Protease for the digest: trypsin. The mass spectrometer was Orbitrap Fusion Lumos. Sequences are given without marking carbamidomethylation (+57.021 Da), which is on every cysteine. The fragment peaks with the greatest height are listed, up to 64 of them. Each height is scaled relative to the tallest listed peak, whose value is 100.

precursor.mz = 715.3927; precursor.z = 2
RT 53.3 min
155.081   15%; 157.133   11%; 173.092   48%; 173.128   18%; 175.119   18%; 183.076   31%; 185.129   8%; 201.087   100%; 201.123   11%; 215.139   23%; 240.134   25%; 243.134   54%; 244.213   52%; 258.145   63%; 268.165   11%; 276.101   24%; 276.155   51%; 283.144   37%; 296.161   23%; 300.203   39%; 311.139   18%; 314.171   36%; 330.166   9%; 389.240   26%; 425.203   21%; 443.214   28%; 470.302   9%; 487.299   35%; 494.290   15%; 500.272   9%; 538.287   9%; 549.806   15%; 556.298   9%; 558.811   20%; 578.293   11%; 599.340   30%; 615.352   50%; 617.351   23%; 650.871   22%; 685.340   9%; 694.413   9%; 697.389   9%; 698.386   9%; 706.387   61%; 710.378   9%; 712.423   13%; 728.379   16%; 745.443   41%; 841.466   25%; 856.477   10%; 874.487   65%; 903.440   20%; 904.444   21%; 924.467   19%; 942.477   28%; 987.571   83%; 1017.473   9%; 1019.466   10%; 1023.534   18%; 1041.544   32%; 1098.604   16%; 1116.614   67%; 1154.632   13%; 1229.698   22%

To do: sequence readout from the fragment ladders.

Neutral mass 1428.771 Da (precursor m/z 715.3927, 2+).

Starting from water plus a proton (19.018), the y series reads from the C-terminus:
y2 276.155: +257.137 = a gap that may be E + K, or R + T (this step gives no order)
y3 389.240: +113.085 = L/I
y5 617.351: +228.111 = a gap that may be D + L/I, or E + V, or M + P (this step gives no order)
y6 745.443: +128.092 = K
y7 874.487: +129.044 = E
y8 987.571: +113.084 = L/I
y9 1116.614: +129.043 = E
y10 1229.698: +113.084 = L/I
Step from the final y ion to the whole peptide (MH+): 200.08 = a gap that may be A + E (this step gives no order)

From a start of one proton (1.007), the b ions read from the N-terminal end:
b2 201.087: +200.080 = a gap that may be A + E (this step gives no order)
b3 314.171: +113.084 = L/I
b4 443.214: +129.043 = E
b5 556.298: +113.084 = L/I
b6 685.340: +129.042 = E
b8 942.477: +257.137 = a gap that may be E + K, or R + T (this step gives no order)
b9 1041.544: +99.067 = V
b10 1154.632: +113.088 = L/I
From the final b ion to the full peptide (MH+, water subtracted): 257.14 = a gap that may be A + W, or E + K, or R + T (this step gives no order)

b 942.477 plus y 617.351 differs from the neutral mass plus two protons by 129.04 = E

Sequence with mass gaps: [200.080 Da]LELEKEVL[257.137 Da]. Any L could be I.

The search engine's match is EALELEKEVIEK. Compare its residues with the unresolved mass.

The gap of 200.080 is EA, calculated 200.080.
The gap of 257.137 is EK, calculated 257.138.
Its calculated mass is 1428.771 Da, and the precursor gives 1428.771.

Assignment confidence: 0.99
Fragment matches:
ion	m/z
b2	201.087
y8	987.571
y9	1116.614
y7	874.487
y2-H2O	258.145
prec-H2O²⁺	706.387
int. LE	243.134
y2	276.155
y10²⁺	615.352
a2	173.092
y6	745.443
b3	314.171
b9	1041.544
b2-H2O	183.076
y5-H2O	599.340
b4	443.214
b8	942.477
y3	389.240
int. LE-CO	215.139
y5	617.351
b3-H2O	296.161
y10	1229.698
y11²⁺	650.871
b4-H2O	425.203
y9²⁺	558.811
b8-H2O	924.467
b9-H2O	1023.534
y9-H2O	1098.604
y9-H2O²⁺	549.806
y8²⁺	494.290
b10	1154.632
int. AL-CO	157.133
y7-H2O	856.477
y4-H2O	470.302
b5-H2O	538.287
b6	685.340
int. ELEK	500.272
b5	556.298
int. AL	185.129